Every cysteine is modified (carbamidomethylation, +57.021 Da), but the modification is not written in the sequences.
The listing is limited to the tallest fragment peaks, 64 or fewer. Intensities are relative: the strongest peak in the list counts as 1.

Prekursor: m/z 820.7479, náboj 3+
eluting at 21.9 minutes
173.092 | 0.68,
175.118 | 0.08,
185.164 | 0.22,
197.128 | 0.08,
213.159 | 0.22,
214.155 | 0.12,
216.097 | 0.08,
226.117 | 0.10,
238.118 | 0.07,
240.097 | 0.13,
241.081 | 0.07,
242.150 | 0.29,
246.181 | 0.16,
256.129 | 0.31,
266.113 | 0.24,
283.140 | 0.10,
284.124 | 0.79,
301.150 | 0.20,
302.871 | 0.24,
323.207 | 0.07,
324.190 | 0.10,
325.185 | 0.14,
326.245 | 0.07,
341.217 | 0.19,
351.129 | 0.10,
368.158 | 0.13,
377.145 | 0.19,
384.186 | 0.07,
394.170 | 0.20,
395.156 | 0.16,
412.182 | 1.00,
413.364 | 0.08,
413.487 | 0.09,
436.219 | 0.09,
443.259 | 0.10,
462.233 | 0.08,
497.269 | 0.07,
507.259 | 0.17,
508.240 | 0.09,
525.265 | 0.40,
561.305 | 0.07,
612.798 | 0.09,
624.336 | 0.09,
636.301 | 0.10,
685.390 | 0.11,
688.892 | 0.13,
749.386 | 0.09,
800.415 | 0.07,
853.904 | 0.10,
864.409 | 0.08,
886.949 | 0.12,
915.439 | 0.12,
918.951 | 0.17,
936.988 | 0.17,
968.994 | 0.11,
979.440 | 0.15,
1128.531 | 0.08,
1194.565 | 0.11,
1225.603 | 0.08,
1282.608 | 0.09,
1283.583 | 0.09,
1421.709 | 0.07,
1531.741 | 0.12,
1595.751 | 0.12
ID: (+26.02)-EQQIVIQSSGGLSKDDIENM(+15.99)VK
Probability: 0.90
Next best: -
Monoisotopic mass: 2459.2214 Da
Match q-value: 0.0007
Measured neutral mass: 2459.222 Da
Order not fixed by the main ion series: E1-Q2, I6-Q7, S8-L12, S13-K14, N19-M20, V21-K22
Peaks accounted for:
246.181	y2 +VK
507.259	y4 +NM(+15.99)
636.301	y5 +E
749.386	y6 +I
864.409	y7 +D
979.440	y8 +D
1194.565	y10 +SK
1595.751	y15
918.951	y17 2+ +IQ
284.124	b2 +(+26.02)-EQ
412.182	b3 +Q
525.265	b4 +I
624.336	b5 +V
443.259	y4-CH4SO
685.390	y6-CH4SO
800.415	y7-CH4SO
915.439	y8-CH4SO
853.904	y16-NH3 2+
886.949	y17-CH4SO 2+
266.113	b2-H2O
394.170	b3-H2O
395.156	b3-NH3
508.240	b4-NH3
256.129	a2
384.186	a3
497.269	a4
185.164	IV-CO internal
213.159	IV internal
214.155	QI-CO internal
216.097	QS internal
242.150	QI internal
326.245	IVI internal
341.217	QIV internal

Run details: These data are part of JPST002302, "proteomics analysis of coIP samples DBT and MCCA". The sample was prepared from Mus musculus. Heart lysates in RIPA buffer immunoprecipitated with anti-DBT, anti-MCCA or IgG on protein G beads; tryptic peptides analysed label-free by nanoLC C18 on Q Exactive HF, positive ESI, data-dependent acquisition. Conditions of this sample: genotype: wild type; treatment: IgG control pull-down. The peptides result from digestion with trypsin. Ion dissociation was performed by HCD.